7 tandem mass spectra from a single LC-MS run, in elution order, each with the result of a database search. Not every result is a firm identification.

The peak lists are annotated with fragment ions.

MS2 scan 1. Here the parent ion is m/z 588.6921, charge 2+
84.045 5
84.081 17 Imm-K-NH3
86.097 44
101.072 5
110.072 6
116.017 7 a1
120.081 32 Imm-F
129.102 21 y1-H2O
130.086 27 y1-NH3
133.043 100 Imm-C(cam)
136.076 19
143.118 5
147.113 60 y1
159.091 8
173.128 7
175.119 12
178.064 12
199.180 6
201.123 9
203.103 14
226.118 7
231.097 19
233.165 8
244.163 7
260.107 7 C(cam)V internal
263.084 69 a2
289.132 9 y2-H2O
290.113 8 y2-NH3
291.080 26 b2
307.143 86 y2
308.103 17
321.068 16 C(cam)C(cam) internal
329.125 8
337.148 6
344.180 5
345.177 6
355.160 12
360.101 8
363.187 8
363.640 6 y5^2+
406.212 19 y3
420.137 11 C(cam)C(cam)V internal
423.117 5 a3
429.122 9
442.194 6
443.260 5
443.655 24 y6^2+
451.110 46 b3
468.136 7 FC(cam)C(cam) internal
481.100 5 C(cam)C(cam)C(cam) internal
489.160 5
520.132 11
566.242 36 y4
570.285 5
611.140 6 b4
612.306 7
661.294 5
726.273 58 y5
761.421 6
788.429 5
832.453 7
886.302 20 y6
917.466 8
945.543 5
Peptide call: C(pyrocam)FC(cam)C(cam)C(cam)VC(cam)K
How sure: 0.75
Could also be: something else [0.25]

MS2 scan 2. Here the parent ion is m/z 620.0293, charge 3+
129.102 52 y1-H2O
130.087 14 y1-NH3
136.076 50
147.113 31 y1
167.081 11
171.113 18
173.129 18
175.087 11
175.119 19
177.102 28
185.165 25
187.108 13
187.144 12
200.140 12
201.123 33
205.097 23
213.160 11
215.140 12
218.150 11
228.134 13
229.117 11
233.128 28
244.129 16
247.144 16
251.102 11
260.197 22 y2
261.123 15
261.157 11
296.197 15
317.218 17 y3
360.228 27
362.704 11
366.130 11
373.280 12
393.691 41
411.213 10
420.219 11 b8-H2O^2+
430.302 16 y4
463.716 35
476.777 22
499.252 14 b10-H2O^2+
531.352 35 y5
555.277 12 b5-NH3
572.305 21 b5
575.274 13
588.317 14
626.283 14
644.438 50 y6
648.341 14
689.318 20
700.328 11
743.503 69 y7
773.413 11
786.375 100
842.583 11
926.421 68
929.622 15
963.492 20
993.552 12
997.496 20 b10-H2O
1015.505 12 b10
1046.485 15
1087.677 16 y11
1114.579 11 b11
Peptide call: TKVENPTSASVVLTLGLK with an M+1 precursor
How sure: 0.98
Modifications: none; Cleavages seen: 10 of 17; Species: Psylliodes chrysocephalus

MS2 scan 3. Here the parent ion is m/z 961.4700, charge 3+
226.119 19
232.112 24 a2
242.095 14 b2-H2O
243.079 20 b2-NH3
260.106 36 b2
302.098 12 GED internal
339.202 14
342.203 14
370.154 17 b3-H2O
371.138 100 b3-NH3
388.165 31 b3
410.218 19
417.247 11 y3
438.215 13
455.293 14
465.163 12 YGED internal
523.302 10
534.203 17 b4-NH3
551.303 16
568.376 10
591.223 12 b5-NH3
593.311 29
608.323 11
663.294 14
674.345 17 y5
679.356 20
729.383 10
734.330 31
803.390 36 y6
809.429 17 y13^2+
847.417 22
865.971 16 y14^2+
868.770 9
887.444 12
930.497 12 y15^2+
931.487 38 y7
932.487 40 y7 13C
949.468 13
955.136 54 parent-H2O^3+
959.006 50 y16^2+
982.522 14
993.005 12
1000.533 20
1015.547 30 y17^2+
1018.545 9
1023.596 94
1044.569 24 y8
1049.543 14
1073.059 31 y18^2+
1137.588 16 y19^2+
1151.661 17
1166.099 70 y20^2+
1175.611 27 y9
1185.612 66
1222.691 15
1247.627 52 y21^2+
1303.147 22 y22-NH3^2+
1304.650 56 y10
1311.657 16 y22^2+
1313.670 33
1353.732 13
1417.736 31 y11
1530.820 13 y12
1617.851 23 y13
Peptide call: QMQYGEDLGELSLIEMLKEQELER with an M+1 precursor
How sure: 0.99
Modifications: none; Cleavages seen: 19 of 23; Species: Psylliodes chrysocephalus

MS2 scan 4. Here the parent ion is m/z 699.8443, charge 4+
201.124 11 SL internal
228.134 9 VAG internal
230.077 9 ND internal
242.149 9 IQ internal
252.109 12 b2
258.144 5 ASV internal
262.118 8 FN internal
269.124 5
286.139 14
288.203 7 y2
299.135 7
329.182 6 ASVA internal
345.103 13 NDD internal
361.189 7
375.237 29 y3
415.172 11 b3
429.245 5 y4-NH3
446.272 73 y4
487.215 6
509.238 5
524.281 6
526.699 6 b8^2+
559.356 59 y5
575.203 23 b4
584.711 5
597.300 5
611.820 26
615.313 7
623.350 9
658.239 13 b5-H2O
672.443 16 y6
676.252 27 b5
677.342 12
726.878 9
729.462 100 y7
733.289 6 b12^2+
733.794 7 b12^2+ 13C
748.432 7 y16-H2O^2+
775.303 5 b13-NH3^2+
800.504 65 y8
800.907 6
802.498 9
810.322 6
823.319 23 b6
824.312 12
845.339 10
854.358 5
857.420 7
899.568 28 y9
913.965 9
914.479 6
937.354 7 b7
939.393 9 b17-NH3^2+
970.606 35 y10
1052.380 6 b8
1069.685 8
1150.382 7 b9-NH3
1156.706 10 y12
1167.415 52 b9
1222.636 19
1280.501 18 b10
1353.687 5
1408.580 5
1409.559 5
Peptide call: HNYC(cam)TFNDDIQGTASVAVAGLLASLR with an M+3 precursor
How sure: 0.45
Could also be: HNYC(cam)TFNDDIQ(deam)GTASVAVAGLLASLR with an M+2 precursor [0.45]
Species: Psylliodes chrysocephalus

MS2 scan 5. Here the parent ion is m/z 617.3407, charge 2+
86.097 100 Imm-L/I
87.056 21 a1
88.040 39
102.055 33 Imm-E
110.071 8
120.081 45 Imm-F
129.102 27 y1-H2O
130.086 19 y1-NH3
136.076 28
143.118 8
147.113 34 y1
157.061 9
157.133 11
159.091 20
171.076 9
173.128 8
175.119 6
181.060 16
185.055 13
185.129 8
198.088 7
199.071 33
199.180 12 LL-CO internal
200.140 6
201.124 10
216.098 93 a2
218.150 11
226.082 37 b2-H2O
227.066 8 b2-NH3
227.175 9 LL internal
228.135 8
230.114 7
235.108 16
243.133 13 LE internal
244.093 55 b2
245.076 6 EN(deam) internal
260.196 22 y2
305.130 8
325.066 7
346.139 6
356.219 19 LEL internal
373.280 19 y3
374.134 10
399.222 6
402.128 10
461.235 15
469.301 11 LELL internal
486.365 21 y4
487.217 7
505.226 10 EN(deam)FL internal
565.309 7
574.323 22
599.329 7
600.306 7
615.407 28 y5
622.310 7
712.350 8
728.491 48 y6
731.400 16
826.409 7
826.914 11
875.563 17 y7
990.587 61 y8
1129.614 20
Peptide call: NEN(deam)FLELLIK
How sure: 0.99
Modifications: deamidation on N3; Cleavages seen: 8 of 9; Species: Psylliodes chrysocephalus

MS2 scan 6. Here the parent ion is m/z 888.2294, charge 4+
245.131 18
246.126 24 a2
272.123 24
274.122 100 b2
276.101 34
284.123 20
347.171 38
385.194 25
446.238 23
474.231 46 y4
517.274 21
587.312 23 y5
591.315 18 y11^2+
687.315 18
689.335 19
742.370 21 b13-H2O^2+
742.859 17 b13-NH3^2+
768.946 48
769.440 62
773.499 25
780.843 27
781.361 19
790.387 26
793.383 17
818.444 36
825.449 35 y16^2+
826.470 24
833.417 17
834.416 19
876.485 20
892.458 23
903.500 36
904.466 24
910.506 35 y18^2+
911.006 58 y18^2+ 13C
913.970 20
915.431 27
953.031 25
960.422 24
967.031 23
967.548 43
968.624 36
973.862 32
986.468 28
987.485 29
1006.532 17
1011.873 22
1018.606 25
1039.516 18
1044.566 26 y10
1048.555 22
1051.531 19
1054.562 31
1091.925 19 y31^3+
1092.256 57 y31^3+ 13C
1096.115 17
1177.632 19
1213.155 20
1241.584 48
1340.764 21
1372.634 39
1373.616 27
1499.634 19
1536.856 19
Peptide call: LC(cam)IQNPLFHAYGSIIGLIGALNHGTTVVLPSDR with an M+3 precursor
How sure: 0.65
Could also be: LC(cam)IQN(deam)PLFHAYGSIIGLIGALNHGTTVVLPSDR with an M+2 precursor [0.10]; LC(cam)IQNPLFHAYGSIIGLIGALN(deam)HGTTVVLPSDR with an M+2 precursor [0.05]; something else [0.20]
Species: Psylliodes chrysocephalus

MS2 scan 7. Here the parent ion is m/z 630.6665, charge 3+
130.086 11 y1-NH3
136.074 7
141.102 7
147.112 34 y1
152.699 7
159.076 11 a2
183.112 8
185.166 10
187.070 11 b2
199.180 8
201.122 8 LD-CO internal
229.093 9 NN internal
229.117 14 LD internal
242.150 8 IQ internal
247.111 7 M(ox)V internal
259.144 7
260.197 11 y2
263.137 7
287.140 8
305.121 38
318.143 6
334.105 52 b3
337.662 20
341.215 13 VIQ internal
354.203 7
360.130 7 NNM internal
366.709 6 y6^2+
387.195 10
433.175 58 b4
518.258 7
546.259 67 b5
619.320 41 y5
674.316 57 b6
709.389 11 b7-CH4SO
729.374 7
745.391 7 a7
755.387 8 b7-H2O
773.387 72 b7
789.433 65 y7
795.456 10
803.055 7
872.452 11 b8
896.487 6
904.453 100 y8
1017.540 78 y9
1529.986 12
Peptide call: DAM(ox)VIQVVLDGINNMLK with an M+1 precursor
How sure: 0.99
Modifications: oxidation on M3; Cleavages seen: 13 of 16; Species: Psylliodes chrysocephalus

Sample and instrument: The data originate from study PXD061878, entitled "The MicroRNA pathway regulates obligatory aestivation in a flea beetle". Organism: Psylliodes chrysocephalus. Whole bodies of four females pooled, urea/thiourea extraction, chloroform/methanol precipitation, trypsin digestion in RapiGest, C18 StageTip cleanup; nano-LC reversed phase on Q Exactive HF, data-dependent top-10 HCD, label-free quantification in MaxQuant. Sample details: material: whole body, adult females (pool of 4). Digest: trypsin. Fragmentation: HCD.